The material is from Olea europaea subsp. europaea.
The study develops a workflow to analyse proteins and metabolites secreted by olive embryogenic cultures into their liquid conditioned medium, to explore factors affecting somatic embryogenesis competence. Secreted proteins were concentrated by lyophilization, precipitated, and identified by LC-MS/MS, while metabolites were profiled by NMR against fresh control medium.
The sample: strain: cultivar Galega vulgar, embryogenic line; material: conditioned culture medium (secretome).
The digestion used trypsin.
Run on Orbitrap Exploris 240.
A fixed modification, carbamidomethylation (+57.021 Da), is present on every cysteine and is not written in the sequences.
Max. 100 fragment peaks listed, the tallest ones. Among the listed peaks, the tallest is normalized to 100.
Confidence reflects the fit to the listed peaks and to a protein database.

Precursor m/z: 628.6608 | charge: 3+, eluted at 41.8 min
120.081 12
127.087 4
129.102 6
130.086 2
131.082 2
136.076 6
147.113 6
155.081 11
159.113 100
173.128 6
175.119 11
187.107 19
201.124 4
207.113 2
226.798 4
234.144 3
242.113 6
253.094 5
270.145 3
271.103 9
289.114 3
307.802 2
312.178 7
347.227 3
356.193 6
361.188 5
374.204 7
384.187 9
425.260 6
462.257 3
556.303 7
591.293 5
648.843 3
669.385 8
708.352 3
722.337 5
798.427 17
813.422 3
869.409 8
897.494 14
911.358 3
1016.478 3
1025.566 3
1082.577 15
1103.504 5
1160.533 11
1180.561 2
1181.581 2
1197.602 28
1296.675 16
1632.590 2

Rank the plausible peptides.
SVGGSSIVDGQVELMLHR
P(correct): 99%

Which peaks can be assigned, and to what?
159.113: a2+
173.128: int SI-CO
175.119: y1+
187.107: b2+
201.124: int SI
270.145: y4-NH3++
289.114: int GGSS
312.178: y2+
425.260: y3+
556.303: y4+
648.843: y11++
669.385: y5+
798.427: y6+
897.494: y7+
1025.566: y8+
1082.577: y9+
1180.561: y10-NH3+
1197.602: y10+
1296.675: y11+

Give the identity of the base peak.
For m/z 159.113, the assignment is a2+: the first 2 residues (SV), charge 1+, minus CO.

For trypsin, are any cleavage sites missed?
No.